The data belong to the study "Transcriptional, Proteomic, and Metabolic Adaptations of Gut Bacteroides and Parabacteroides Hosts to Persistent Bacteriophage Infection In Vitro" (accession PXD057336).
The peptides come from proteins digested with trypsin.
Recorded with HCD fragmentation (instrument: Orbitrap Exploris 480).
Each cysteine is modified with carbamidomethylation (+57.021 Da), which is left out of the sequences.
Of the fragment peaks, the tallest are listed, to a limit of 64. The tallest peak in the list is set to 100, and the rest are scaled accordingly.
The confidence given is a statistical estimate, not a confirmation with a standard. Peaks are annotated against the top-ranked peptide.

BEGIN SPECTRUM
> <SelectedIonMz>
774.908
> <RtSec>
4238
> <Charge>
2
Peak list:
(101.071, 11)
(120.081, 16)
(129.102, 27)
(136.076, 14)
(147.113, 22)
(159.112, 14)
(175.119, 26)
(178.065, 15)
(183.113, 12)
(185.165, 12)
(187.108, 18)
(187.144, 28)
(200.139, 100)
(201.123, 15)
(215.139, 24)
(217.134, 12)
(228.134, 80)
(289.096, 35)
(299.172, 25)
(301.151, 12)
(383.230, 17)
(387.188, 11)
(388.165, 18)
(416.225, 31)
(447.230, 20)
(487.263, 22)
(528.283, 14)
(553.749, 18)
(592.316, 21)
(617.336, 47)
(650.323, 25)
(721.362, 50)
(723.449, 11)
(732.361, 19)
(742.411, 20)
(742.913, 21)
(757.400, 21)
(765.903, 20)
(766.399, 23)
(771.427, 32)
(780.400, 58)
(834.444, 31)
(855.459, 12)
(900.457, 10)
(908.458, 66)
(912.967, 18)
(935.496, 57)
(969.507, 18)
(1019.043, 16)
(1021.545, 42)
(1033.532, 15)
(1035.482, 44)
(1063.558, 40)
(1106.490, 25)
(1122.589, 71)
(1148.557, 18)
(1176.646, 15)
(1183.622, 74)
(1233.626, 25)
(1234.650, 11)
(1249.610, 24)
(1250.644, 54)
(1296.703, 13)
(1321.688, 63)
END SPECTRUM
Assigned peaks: 175.119: y1+ | 447.230: y4+ | 617.336: y6+ | 780.400: y7+ | 908.458: y8+ | 1021.545: y9+ | 1122.589: y10+ | 1250.644: y11+ | 1321.688: y12+ | 228.134: b2+ | 299.172: b3+ | 1233.626: y11-NH3+ | 200.139: a2+ | 765.903: precursor-H2O++ | 766.399: precursor-NH3++ | 183.113: int LS-H2O | 187.144: int TL-CO | 201.123: int LS | 215.139: int TL | 301.151: int AQT | 101.071: immonium Q | 136.076: immonium Y
Candidate peptides:
  NIAQTLQYGLSGQR [99%]
Modifications: none
Molecular formula: C66H109N21O22
Explained intensity: 46%
Neutral mass: 1547.801 Da
Order taken from the database: N1-I2, G9-L10, S11-Q13
Likely interfering peptide: CQVLDGGGEILPSEVPHFSRK (3+, m/z 775.73): 147.113: y1+ | 289.096: b2+ | 388.165: b3+ | 771.427: y6+ | 1183.622: y10+ | 1296.703: y11+